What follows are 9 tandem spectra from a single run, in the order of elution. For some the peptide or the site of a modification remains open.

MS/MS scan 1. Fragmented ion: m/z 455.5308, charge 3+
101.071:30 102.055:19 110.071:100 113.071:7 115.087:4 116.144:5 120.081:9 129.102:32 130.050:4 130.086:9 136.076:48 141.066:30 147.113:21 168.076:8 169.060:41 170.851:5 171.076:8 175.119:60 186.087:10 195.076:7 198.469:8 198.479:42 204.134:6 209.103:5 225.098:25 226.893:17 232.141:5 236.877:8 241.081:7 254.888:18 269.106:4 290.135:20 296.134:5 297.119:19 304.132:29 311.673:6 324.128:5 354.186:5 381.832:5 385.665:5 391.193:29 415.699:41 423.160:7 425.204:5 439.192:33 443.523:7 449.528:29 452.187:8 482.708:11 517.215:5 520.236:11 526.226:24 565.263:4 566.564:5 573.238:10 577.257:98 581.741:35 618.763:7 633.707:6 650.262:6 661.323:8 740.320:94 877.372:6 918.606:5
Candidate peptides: {"QGQSSHYGQ(+0.98)TDR": "secure, 99%"}
Modified residues: deamidation on Q9
Fragment assignments:
101.071 30 a1
102.055 19 unknown
110.071 100 imm(H)
113.071 7 unknown
115.087 4 unknown
116.144 5 unknown
120.081 9 unknown
129.102 32 unknown
130.050 4 unknown
130.086 9 unknown
136.076 48 imm(Y)
141.066 30 unknown
147.113 21 unknown
168.076 8 b2-18
169.060 41 b2-17
170.851 5 unknown
171.076 8 unknown
175.119 60 y1
186.087 10 b2
195.076 7 unknown
198.469 8 unknown
198.479 42 unknown
204.134 6 unknown
209.103 5 unknown
225.098 25 internal-SH
226.893 17 unknown
232.141 5 unknown
236.877 8 unknown
241.081 7 unknown
254.888 18 unknown
269.106 4 unknown
290.135 20 unknown
296.134 5 b3-18
297.119 19 b3-17
304.132 29 b6-18^2
311.673 6 unknown
324.128 5 unknown
354.186 5 unknown
381.832 5 unknown
385.665 5 b7-18^2
391.193 29 y3
415.699 41 unknown
423.160 7 unknown
425.204 5 unknown
439.192 33 y7^2
443.523 7 unknown
449.528 29 precursor-18^3
452.187 8 unknown
482.708 11 y8^2
517.215 5 y9-18^2
520.236 11 y4
526.226 24 y9^2
565.263 4 unknown
566.564 5 unknown
573.238 10 unknown
577.257 98 y5
581.741 35 y10-17^2
618.763 7 y11^2
633.707 6 unknown
650.262 6 unknown
661.323 8 unknown
740.320 94 y6
877.372 6 y7
918.606 5 unknown

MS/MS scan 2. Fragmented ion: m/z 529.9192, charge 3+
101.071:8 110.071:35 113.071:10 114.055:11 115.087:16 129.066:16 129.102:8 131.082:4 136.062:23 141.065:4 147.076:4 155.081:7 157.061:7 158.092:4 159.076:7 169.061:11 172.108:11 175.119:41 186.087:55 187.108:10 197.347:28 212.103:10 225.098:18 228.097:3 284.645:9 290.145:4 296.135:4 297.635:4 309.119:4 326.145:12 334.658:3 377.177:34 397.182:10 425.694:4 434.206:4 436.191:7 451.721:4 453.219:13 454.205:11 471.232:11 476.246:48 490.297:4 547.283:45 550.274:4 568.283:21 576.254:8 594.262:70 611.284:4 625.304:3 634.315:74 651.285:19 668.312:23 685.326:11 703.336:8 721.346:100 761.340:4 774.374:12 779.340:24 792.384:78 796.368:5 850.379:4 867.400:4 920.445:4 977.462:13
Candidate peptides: {"HSATGR(+0.98)GQASSAVSDR": "secure, 99%"}
Modified residues: citrullination on R6
Fragment assignments:
101.071 8 imm(Q)
110.071 35 imm(H)
113.071 10 unknown
114.055 11 unknown
115.087 16 unknown
129.066 16 unknown
129.102 8 unknown
131.082 4 internal-SA-28
136.062 23 unknown
141.065 4 internal-SA-18
147.076 4 unknown
155.081 7 unknown
157.061 7 unknown
158.092 4 y1-17
159.076 7 internal-SA
169.061 11 unknown
172.108 11 unknown
175.119 41 y1
186.087 55 internal-GQ
187.108 10 internal-VS
197.347 28 unknown
212.103 10 unknown
225.098 18 b2
228.097 3 unknown
284.645 9 unknown
290.145 4 y2
296.135 4 b3
297.635 4 b6-17^2
309.119 4 unknown
326.145 12 b7-17^2
334.658 3 b7^2
377.177 34 y3
397.182 10 b4
425.694 4 b9-17^2
434.206 4 b9^2
436.191 7 b5-18
451.721 4 y9-18^2
453.219 13 unknown
454.205 11 b5
471.232 11 unknown
476.246 48 y4
490.297 4 unknown
547.283 45 y5
550.274 4 unknown
568.283 21 unknown
576.254 8 unknown
594.262 70 b6-17
611.284 4 b6
625.304 3 unknown
634.315 74 y6
651.285 19 b7-17
668.312 23 b7
685.326 11 unknown
703.336 8 y7-18
721.346 100 y7
761.340 4 unknown
774.374 12 y8-18
779.340 24 b8-17
792.384 78 y8
796.368 5 b8
850.379 4 b9-17
867.400 4 b9
920.445 4 y9
977.462 13 y10

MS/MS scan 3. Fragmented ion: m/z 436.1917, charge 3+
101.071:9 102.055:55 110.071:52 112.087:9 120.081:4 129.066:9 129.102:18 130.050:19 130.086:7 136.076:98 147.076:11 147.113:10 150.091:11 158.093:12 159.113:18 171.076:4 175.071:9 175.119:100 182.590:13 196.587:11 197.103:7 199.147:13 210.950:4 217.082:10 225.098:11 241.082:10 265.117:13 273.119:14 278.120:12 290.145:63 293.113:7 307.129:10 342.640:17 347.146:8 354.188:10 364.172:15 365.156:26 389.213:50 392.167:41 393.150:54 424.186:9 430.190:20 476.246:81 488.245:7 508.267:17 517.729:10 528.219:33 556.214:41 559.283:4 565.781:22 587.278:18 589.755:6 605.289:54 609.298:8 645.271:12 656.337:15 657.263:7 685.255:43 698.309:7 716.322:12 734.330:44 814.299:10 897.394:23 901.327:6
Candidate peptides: {"QGSHYEQ(+0.98)SVDR": "secure, 99%"}
Modified residues: deamidation on Q7
Fragment assignments:
101.071 9 a1
102.055 55 imm(E)
110.071 52 imm(H)
112.087 9 imm(R-17)
120.081 4 unknown
129.066 9 unknown
129.102 18 unknown
130.050 19 unknown
130.086 7 unknown
136.076 98 imm(Y)
147.076 11 unknown
147.113 10 unknown
150.091 11 unknown
158.093 12 a2
159.113 18 unknown
171.076 4 unknown
175.071 9 unknown
175.119 100 y1
182.590 13 unknown
196.587 11 b4-18^2
197.103 7 internal-SH-28
199.147 13 unknown
210.950 4 unknown
217.082 10 internal-Q(+0.98)S
225.098 11 internal-SH
241.082 10 unknown
265.117 13 internal-YE-28
273.119 14 b3
278.120 12 b5-18^2
290.145 63 y2
293.113 7 internal-YE
307.129 10 unknown
342.640 17 b6-18^2
347.146 8 unknown
354.188 10 unknown
364.172 15 unknown
365.156 26 unknown
389.213 50 y3
392.167 41 b4-18
393.150 54 b4-17
424.186 9 unknown
430.190 20 precursor-18^3
476.246 81 y4
488.245 7 unknown
508.267 17 unknown
517.729 10 y8^2
528.219 33 unknown
556.214 41 b5-17
559.283 4 unknown
565.781 22 unknown
587.278 18 y5-18
589.755 6 y10^2
605.289 54 y5
609.298 8 unknown
645.271 12 unknown
656.337 15 unknown
657.263 7 unknown
685.255 43 b6-17
698.309 7 unknown
716.322 12 y6-18
734.330 44 y6
814.299 10 b7-17
897.394 23 y7
901.327 6 b8-17

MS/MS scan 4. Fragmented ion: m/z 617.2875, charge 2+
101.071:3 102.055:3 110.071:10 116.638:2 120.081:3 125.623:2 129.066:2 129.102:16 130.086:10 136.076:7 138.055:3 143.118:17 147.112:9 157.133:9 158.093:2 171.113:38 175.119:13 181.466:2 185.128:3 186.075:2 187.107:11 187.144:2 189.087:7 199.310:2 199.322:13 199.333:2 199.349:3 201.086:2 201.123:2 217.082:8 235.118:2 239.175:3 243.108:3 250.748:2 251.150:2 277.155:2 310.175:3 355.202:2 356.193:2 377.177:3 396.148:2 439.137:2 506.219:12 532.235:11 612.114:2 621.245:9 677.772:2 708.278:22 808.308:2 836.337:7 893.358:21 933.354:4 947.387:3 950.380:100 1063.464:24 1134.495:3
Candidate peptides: {"VAIGGQSDESDR": "favoured, 80%", "VAIGGQSN(+0.98)ESDR": "outside chance, 10%"}
Fragment assignments for the first candidate:
101.071 3 imm(Q)
102.055 3 imm(E)
110.071 10 unknown
116.638 2 unknown
120.081 3 unknown
125.623 2 unknown
129.066 2 unknown
129.102 16 unknown
130.086 10 unknown
136.076 7 unknown
138.055 3 unknown
143.118 17 a2
147.112 9 unknown
157.133 9 internal-AI-28
158.093 2 y1-17
171.113 38 b2
175.119 13 y1
181.466 2 unknown
185.128 3 internal-AI
186.075 2 unknown
187.107 11 unknown
187.144 2 unknown
189.087 7 internal-ES-28
199.310 2 unknown
199.322 13 unknown
199.333 2 unknown
199.349 3 unknown
201.086 2 unknown
201.123 2 unknown
217.082 8 internal-ES
235.118 2 unknown
239.175 3 unknown
243.108 3 internal-GGQ
250.748 2 unknown
251.150 2 unknown
277.155 2 unknown
310.175 3 unknown
355.202 2 unknown
356.193 2 internal-IGGQ
377.177 3 y3
396.148 2 unknown
439.137 2 unknown
506.219 12 y4
532.235 11 y10^2
612.114 2 unknown
621.245 9 y5
677.772 2 unknown
708.278 22 y6
808.308 2 unknown
836.337 7 y7
893.358 21 y8
933.354 4 y9-17
947.387 3 unknown
950.380 100 y9
1063.464 24 y10
1134.495 3 y11

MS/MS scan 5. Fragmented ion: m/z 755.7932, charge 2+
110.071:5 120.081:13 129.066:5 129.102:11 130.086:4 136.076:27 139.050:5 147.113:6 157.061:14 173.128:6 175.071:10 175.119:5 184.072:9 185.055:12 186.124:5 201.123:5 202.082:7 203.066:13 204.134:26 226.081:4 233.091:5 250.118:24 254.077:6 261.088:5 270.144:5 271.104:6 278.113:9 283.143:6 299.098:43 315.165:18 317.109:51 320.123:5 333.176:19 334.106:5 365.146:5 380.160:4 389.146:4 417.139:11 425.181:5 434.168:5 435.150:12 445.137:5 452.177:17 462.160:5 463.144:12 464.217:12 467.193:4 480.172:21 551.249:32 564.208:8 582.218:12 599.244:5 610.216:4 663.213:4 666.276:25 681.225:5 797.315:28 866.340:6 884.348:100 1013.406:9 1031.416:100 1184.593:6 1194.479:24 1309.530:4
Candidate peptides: {"N(+0.98)SNYFSMDSMEGK": "favoured, 65%", "NSN(+0.98)YFSMDSMEGK": "outside chance, 35%"}
Fragment assignments for the first candidate:
110.071 5 unknown
120.081 13 imm(F)
129.066 5 unknown
129.102 11 y1-18
130.086 4 y1-17
136.076 27 imm(Y)
139.050 5 unknown
147.113 6 y1
157.061 14 unknown
173.128 6 unknown
175.071 10 a2
175.119 5 unknown
184.072 9 internal-SN-18
185.055 12 b2-18
186.124 5 y2-18
201.123 5 unknown
202.082 7 internal-SN
203.066 13 b2
204.134 26 y2
226.081 4 unknown
233.091 5 unknown
250.118 24 internal-NY-28
254.077 6 unknown
261.088 5 internal-ME
270.144 5 unknown
271.104 6 unknown
278.113 9 internal-NY
283.143 6 unknown
299.098 43 b3-18
315.165 18 y3-18
317.109 51 b3
320.123 5 unknown
333.176 19 y3
334.106 5 internal-SMD
365.146 5 internal-SNY
380.160 4 unknown
389.146 4 unknown
417.139 11 unknown
425.181 5 internal-NYF
434.168 5 y8-17^2
435.150 12 unknown
445.137 5 unknown
452.177 17 a4
462.160 5 b4-18
463.144 12 b4-17
464.217 12 y4
467.193 4 unknown
480.172 21 b4
551.249 32 y5
564.208 8 unknown
582.218 12 unknown
599.244 5 unknown
610.216 4 b5-17
663.213 4 unknown
666.276 25 y6
681.225 5 unknown
797.315 28 y7
866.340 6 y8-18
884.348 100 y8
1013.406 9 y9-18
1031.416 100 y9
1184.593 6 unknown
1194.479 24 y10
1309.530 4 unknown

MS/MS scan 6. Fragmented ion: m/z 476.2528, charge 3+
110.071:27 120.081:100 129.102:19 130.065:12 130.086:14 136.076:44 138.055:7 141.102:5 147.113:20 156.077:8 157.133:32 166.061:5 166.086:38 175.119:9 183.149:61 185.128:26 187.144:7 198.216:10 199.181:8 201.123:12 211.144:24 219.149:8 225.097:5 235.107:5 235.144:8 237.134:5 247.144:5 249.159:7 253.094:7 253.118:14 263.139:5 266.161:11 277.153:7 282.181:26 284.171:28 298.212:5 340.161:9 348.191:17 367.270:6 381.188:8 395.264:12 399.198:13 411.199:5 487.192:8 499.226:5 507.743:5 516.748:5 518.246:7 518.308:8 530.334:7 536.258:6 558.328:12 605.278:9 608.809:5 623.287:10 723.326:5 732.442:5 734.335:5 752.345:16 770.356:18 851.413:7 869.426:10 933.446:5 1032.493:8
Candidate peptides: {"PLALYVFSHN(+0.98)HK": "secure, 99%"}
Modified residues: deamidation on N10
Fragment assignments:
110.071 27 imm(H)
120.081 100 imm(F)
129.102 19 y1-18
130.065 12 unknown
130.086 14 y1-17
136.076 44 imm(Y)
138.055 7 unknown
141.102 5 unknown
147.113 20 y1
156.077 8 unknown
157.133 32 internal-LA-28
166.061 5 unknown
166.086 38 unknown
175.119 9 unknown
183.149 61 a2
185.128 26 internal-LA
187.144 7 unknown
198.216 10 unknown
199.181 8 unknown
201.123 12 unknown
211.144 24 b2
219.149 8 internal-VF-28
225.097 5 internal-SH
235.107 5 internal-FS
235.144 8 internal-YV-28
237.134 5 unknown
247.144 5 internal-VF
249.159 7 internal-LY-28
253.094 7 internal-HN(+0.98)
253.118 14 unknown
263.139 5 internal-YV
266.161 11 y2-18
277.153 7 internal-LY
282.181 26 b3
284.171 28 y2
298.212 5 internal-LAL
340.161 9 unknown
348.191 17 internal-ALY
367.270 6 a4
381.188 8 y3-18
395.264 12 b4
399.198 13 y3
411.199 5 unknown
487.192 8 internal-FSHN(+0.98)
499.226 5 unknown
507.743 5 y8-18^2
516.748 5 y8^2
518.246 7 y4-18
518.308 8 unknown
530.334 7 a5
536.258 6 y4
558.328 12 b5
605.278 9 y5-18
608.809 5 y10^2
623.287 10 y5
723.326 5 unknown
732.442 5 unknown
734.335 5 unknown
752.345 16 y6-18
770.356 18 y6
851.413 7 y7-18
869.426 10 y7
933.446 5 unknown
1032.493 8 y8

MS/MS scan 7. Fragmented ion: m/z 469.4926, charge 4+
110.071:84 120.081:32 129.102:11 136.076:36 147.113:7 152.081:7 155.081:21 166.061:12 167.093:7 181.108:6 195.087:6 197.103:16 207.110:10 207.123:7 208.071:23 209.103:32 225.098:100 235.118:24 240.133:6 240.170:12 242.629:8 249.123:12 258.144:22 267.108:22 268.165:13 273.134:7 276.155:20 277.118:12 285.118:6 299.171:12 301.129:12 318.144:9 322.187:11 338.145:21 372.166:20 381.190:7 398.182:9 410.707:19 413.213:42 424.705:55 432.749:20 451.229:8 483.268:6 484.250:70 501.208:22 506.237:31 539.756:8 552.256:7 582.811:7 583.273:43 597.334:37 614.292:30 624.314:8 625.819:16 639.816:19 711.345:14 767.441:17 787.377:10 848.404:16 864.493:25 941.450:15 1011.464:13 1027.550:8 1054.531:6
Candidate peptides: {"SHFELPHYPGLLAHQ(+0.98)K": "secure, 99%"}
Modified residues: deamidation on Q15
Fragment assignments:
110.071 84 imm(H)
120.081 32 imm(F)
129.102 11 y1-18
136.076 36 imm(Y)
147.113 7 y1
152.081 7 unknown
155.081 21 internal-PG
166.061 12 unknown
167.093 7 unknown
181.108 6 internal-AH-28
195.087 6 unknown
197.103 16 a2
207.110 10 y3^2
207.123 7 internal-PH-28
208.071 23 unknown
209.103 32 internal-AH
225.098 100 b2
235.118 24 internal-PH
240.133 6 unknown
240.170 12 unknown
242.629 8 y4^2
249.123 12 internal-FE-28
258.144 22 y2-18
267.108 22 internal-HQ(+0.98)
268.165 13 internal-PGL
273.134 7 internal-HY-28
276.155 20 y2
277.118 12 internal-FE
285.118 6 unknown
299.171 12 y5^2
301.129 12 internal-HY
318.144 9 internal-YPG
322.187 11 internal-LAH
338.145 21 internal-AHQ(+0.98)
372.166 20 b3
381.190 7 unknown
398.182 9 internal-PHY
410.707 19 unknown
413.213 42 y3
424.705 55 b7^2
432.749 20 y8^2
451.229 8 internal-LAHQ(+0.98)
483.268 6 unknown
484.250 70 y4
501.208 22 b4
506.237 31 b8^2
539.756 8 unknown
552.256 7 internal-PHYPG
582.811 7 y10^2
583.273 43 b10^2
597.334 37 y5
614.292 30 b5
624.314 8 unknown
625.819 16 unknown
639.816 19 b11^2
711.345 14 b6
767.441 17 y7
787.377 10 unknown
848.404 16 b7
864.493 25 y8
941.450 15 unknown
1011.464 13 b8
1027.550 8 y9
1054.531 6 unknown

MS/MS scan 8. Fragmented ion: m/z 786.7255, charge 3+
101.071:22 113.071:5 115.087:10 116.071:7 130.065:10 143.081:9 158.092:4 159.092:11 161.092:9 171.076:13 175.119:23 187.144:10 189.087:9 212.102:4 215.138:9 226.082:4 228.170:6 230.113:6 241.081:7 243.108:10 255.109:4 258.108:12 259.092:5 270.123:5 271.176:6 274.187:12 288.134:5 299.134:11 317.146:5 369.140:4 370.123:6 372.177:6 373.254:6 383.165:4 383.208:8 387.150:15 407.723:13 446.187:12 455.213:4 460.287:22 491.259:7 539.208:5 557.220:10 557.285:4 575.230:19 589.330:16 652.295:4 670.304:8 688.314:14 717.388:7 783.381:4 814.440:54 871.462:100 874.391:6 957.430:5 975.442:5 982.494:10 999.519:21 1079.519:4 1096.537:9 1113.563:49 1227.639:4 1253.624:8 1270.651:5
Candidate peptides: {"STQEEIWTLR(+0.98)NQGPQESVVR": "secure, 99%"}
Modified residues: citrullination on R10
Fragment assignments:
101.071 22 imm(Q)
113.071 5 unknown
115.087 10 unknown
116.071 7 unknown
130.065 10 unknown
143.081 9 unknown
158.092 4 y1-17
159.092 11 imm(W)
161.092 9 a2
171.076 13 b2-18
175.119 23 y1
187.144 10 internal-TL-28
189.087 9 b2
212.102 4 internal-TQ-18
215.138 9 internal-TL
226.082 4 unknown
228.170 6 unknown
230.113 6 internal-TQ
241.081 7 internal-EE-18
243.108 10 internal-NQ
255.109 4 unknown
258.108 12 internal-QE
259.092 5 internal-EE
270.123 5 internal-WT-18
271.176 6 internal-LR(+0.98)
274.187 12 y2
288.134 5 internal-WT
299.134 11 b3-18
317.146 5 b3
369.140 4 internal-QEE-18
370.123 6 unknown
372.177 6 internal-EEI
373.254 6 y3
383.165 4 unknown
383.208 8 unknown
387.150 15 internal-QEE
407.723 13 y7^2
446.187 12 b4
455.213 4 unknown
460.287 22 y4
491.259 7 y9-18^2
539.208 5 unknown
557.220 10 b5-18
557.285 4 y10^2
575.230 19 b5
589.330 16 y5
652.295 4 unknown
670.304 8 b6-18
688.314 14 b6
717.388 7 y6
783.381 4 unknown
814.440 54 y7
871.462 100 y8
874.391 6 b7
957.430 5 b8-18
975.442 5 b8
982.494 10 y9-17
999.519 21 y9
1079.519 4 unknown
1096.537 9 y10-17
1113.563 49 y10
1227.639 4 unknown
1253.624 8 y11-17
1270.651 5 y11

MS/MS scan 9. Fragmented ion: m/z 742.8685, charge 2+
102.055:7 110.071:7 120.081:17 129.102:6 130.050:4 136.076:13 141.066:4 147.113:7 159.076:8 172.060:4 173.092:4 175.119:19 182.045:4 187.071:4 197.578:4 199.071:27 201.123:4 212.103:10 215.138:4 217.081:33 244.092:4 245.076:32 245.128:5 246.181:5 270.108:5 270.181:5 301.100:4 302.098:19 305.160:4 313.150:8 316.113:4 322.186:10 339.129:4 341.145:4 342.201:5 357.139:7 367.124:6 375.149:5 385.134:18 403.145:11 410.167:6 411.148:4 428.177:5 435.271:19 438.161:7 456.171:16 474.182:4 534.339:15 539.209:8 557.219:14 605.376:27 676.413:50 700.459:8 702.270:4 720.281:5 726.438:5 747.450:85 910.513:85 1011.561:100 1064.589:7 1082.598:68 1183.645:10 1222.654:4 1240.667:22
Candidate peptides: {"N(+0.98)EGTATYAAAVLFR": "secure, 99%"}
Modified residues: deamidation on N1
Fragment assignments:
102.055 7 imm(E)
110.071 7 unknown
120.081 17 imm(F)
129.102 6 unknown
130.050 4 unknown
136.076 13 imm(Y)
141.066 4 internal-GT-18
147.113 7 unknown
159.076 8 internal-GT
172.060 4 unknown
173.092 4 internal-TA
175.119 19 y1
182.045 4 unknown
187.071 4 internal-EG
197.578 4 unknown
199.071 27 unknown
201.123 4 unknown
212.103 10 unknown
215.138 4 unknown
217.081 33 a2
244.092 4 unknown
245.076 32 b2
245.128 5 unknown
246.181 5 unknown
270.108 5 unknown
270.181 5 unknown
301.100 4 unknown
302.098 19 b3
305.160 4 y2-17
313.150 8 unknown
316.113 4 unknown
322.186 10 y2
339.129 4 unknown
341.145 4 unknown
342.201 5 unknown
357.139 7 unknown
367.124 6 unknown
375.149 5 a4
385.134 18 b4-18
403.145 11 b4
410.167 6 unknown
411.148 4 unknown
428.177 5 unknown
435.271 19 y3
438.161 7 unknown
456.171 16 b5-18
474.182 4 b5
534.339 15 y4
539.209 8 unknown
557.219 14 b6-18
605.376 27 y5
676.413 50 y6
700.459 8 unknown
702.270 4 unknown
720.281 5 b7-18
726.438 5 unknown
747.450 85 y7
910.513 85 y8
1011.561 100 y9
1064.589 7 y10-18
1082.598 68 y10
1183.645 10 y11
1222.654 4 y12-18
1240.667 22 y12

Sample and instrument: Derived from Homo sapiens. The sample: material: saliva; clinical group: healthy; fraction: 8. Enzyme used for proteolysis: trypsin. Precursors were fragmented using HCD.